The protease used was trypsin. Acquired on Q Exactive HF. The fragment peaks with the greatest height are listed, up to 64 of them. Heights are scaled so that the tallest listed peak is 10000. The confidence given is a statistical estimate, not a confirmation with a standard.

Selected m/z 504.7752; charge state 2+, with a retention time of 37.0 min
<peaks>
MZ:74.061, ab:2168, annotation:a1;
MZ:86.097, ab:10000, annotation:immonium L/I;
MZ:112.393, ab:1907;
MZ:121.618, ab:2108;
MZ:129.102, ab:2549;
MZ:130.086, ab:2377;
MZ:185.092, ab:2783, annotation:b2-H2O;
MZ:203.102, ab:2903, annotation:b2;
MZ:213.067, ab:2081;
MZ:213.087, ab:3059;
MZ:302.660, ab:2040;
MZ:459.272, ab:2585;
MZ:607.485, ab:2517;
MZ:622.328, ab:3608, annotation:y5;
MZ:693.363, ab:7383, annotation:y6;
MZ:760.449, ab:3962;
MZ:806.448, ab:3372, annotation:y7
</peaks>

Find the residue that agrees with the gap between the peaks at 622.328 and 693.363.
The residue matching the gap of 71.035 is alanine (A), residue mass 71.037.

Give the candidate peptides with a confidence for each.
TTLAYGVQR
Chance of being right: 0.99

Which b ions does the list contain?
b2.

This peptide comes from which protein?
ABC transporter ATP-binding protein (NMQ05_01790, A0ACD4B7H5, Microbacterium maritypicum), residues 48 to 56.